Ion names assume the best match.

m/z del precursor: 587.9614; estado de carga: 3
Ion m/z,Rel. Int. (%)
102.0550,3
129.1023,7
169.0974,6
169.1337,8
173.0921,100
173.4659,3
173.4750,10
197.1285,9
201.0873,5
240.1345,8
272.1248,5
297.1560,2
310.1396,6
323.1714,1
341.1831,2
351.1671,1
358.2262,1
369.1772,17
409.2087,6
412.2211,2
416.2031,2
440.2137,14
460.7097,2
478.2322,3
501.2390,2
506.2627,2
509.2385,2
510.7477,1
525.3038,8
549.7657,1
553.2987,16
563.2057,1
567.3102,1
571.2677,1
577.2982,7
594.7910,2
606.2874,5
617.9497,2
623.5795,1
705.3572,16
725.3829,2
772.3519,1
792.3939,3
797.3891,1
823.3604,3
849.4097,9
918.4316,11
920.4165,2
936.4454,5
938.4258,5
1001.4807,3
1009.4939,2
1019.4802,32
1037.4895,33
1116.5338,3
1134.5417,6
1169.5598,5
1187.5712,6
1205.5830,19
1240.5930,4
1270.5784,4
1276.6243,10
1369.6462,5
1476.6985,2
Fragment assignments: 173.0921 y2 | 725.3829 y8 | 197.1285 b2 | 409.2087 b4 | 506.2627 b5 | 577.2982 b6 | 705.3572 b7 | 792.3939 b8 | 849.4097 b9 | 936.4454 b10 | 1037.4895 b11 | 1134.5417 b12 | 1205.5830 b13 | 1276.6243 b14 | 1476.6985 b16 | 918.4316 b10-H2O | 1019.4802 b11-H2O | 1116.5338 b12-H2O | 1187.5712 b13-H2O | 169.1337 a2 | 1009.4939 a11 | 169.0974 int PA | 201.0873 int AE | 240.1345 int PAA | 272.1248 int AAE | 297.1560 int PAQ | 310.1396 int PPD | 341.1831 int TPAA | 369.1772 int PAAE | 440.2137 int PAAEA | 478.2322 int PPDPA | 509.2385 int PDPAQ | 553.2987 int PAAEAL | 606.2874 int PPDPAQ | 102.0550 imm E
Peptide candidates:
- VPPDPAQSGSTPAAEALPG | 99%
Modified residues: none | Precursor mass error: +2.4 ppm | Intensity explained: 82% | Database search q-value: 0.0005 | Protein's organism: Homo sapiens | Observed mass: 1760.862 Da | Order not fixed by the main ion series: V1-P2, P3-D4, E15-A16, P18-G19

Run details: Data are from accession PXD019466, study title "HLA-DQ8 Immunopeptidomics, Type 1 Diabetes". Organism(s): Homo sapiens. Protease: none. Instrument of acquisition: Orbitrap Fusion.